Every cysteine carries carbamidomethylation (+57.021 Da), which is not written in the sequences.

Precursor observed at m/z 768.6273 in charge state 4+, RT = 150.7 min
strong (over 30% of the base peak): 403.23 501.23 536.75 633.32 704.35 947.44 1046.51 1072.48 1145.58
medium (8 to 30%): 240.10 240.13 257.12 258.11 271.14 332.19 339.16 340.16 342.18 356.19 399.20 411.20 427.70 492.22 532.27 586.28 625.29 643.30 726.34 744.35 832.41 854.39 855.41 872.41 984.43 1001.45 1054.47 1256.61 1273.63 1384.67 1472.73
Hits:
1) QQVEGTTQEAVSAAGAAAQQVVDQATEAGQK - very strong
Mods: none
Precursor error: -0.1 ppm
Intensity explained: 81%
Bonds covered: 18 of 30
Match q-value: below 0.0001
From protein: Adipose specific 2 (C10orf116, H9Z3L2)
Protein's organism: Macaca mulatta
Observed mass: 3070.480 Da
Order not fixed by the main ion series: E4-T6, V11-A17, A18-Q19, G29-K31
Peaks accounted for:
332.19  y3
403.23  y4
532.27  y5
633.32  y6
704.35  y7
832.41  y8
947.44  y9
1046.51  y10
1145.58  y11
1273.63  y12
1472.73  y14
257.12  b2
356.19  b3
643.30  b6
744.35  b7
872.41  b8
1001.45  b9
1072.48  b10
1256.61  y12-NH3
1384.67  y13-NH3
240.10  b2-NH3
339.16  b3-NH3
625.29  b6-H2O
726.34  b7-H2O
854.39  b8-H2O
984.43  b9-NH3
1054.47  b10-H2O
258.11  internal QE
271.14  internal AAQ
342.18  internal AAAQ
399.20  internal AAQQ

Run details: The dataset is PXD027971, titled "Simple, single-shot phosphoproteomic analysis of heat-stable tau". The study covers Macaca mulatta and Rattus norvegicus. Sample details: material: dorsolateral prefrontal cortex; time: 7 years of age; age group: young; extract: heat-stable fraction, total lysate (unenriched). Protease: trypsin. Instrument: Q Exactive.